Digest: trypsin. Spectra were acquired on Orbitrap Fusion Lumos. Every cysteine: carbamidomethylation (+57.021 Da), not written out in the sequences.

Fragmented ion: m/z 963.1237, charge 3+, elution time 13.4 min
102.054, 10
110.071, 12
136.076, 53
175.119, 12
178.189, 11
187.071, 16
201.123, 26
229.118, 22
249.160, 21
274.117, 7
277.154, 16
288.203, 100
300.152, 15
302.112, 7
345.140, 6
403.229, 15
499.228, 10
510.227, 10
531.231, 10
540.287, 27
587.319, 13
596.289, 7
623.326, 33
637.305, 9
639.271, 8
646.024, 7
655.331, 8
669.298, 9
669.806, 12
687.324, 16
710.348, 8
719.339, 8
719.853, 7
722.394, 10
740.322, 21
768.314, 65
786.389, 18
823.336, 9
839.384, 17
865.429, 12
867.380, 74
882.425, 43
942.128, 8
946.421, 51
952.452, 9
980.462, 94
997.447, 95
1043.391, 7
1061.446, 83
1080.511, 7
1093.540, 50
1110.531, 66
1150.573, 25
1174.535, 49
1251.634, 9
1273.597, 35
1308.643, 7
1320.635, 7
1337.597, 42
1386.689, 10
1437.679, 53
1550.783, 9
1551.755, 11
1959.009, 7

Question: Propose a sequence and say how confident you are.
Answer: VEESGEHVILGTGELYLDCVM(ox)HDLR
Certainty: 99%
Other possibilities: none found

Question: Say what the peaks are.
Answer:
102.054 E immonium
110.071 H immonium
136.076 Y immonium
175.119 y1
187.071 GE internal
201.123 a2
229.118 b2
249.160 LY-CO internal
277.154 LY internal
288.203 y2
345.140 GTGE internal
403.229 y3
499.228 y8-CH4SO 2+
531.231 y8 2+
540.287 y4
623.326 y5-CH4SO
637.305 y10-CH4SO 2+
669.298 y10 2+
669.806 y10 2+ iso1
687.324 y5
710.348 b14-H2O 2+
719.339 b14 2+
722.394 y6-CH4SO
740.322 a7
768.314 b7
786.389 y6
839.384 a8
867.380 b8
882.425 y7-CH4SO
946.421 y7
980.462 b9
997.447 y8-CH4SO
1061.446 y8
1093.540 b10
1110.531 y9-CH4SO
1150.573 b11
1174.535 y9
1251.634 b12
1273.597 y10-CH4SO
1308.643 b13
1337.597 y10
1386.689 y11-CH4SO
1437.679 b14
1550.783 b15